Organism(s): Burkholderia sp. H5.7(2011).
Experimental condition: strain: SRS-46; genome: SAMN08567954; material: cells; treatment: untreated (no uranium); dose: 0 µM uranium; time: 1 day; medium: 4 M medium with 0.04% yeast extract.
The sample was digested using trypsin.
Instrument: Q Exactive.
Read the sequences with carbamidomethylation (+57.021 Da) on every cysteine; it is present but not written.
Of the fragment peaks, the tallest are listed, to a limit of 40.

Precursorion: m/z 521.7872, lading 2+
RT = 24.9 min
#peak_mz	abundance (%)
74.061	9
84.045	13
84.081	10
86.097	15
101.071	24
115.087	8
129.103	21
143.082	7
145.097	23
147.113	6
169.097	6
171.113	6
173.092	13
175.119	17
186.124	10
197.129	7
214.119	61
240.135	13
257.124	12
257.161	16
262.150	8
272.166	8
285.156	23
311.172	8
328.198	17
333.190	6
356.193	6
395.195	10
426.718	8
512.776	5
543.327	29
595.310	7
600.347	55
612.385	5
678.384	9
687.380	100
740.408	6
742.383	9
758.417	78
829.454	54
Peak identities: Imm-L/I at 86.097 | int AA-28 at 115.087 | int AA at 143.082 | int VA at 171.113 | y(1) at 175.119 | a(3) at 186.124 | b(3) at 214.119 | a(4) at 257.161 | y(2) at 262.150 | b(4) at 285.156 | a(5) at 328.198 | y(3) at 333.190 | b(5) at 356.193 | prec-18^2 at 512.776 | y(5) at 543.327 | y(6) at 600.347 | y(7) at 687.380 | y(8)-18 at 740.408 | y(8) at 758.417 | y(9) at 829.454
Best candidate: GGVAASGPLASR
Reliability: 99%
Precursor error: +3.0 ppm; Matched intensity: 70%; Bond coverage: 8 of 11; Precursor neutral mass: 1041.560 Da; Order not fixed by the main ion series: G1-V3, P8-L9